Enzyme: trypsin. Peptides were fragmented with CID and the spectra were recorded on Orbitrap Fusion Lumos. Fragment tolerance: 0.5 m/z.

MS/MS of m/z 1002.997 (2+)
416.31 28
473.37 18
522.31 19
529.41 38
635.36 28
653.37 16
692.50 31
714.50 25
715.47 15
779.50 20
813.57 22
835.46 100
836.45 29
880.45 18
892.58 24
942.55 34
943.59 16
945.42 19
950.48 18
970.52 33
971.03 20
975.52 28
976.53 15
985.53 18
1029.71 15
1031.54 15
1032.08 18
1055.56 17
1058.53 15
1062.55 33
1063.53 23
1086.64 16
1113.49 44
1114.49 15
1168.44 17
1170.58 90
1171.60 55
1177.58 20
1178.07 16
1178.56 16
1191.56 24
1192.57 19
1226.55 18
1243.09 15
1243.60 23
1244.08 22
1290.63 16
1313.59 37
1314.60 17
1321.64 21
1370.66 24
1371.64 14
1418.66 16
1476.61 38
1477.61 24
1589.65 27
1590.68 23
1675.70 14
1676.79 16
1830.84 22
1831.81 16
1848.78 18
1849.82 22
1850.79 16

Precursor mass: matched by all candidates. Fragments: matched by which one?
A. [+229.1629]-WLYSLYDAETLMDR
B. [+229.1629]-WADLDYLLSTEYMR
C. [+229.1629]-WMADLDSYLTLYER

The answer is A, [+229.1629]-WLYSLYDAETLMDR. The counts of b and y ions that match are 17 for A, 5 for B and 4 for C.

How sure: very high, 99%
Peaks accounted for: 635.36 y5, 835.46 y7, 950.48 y8, 1113.49 y9, 1226.55 y10, 1313.59 y11, 1476.61 y12, 1589.65 y13, 416.31 b1, 529.41 b2, 692.50 b3, 779.50 b4, 892.58 b5, 1055.56 b6, 1170.58 b7, 1370.66 b9, 1830.84 b13, 836.45 y7 iso1, 1114.49 y9 iso1, 1171.60 b7 iso1, 1314.60 y11 iso1, 1371.64 b9 iso1, 1477.61 y12 iso1, 1590.68 y13 iso1, 1831.81 b13 iso1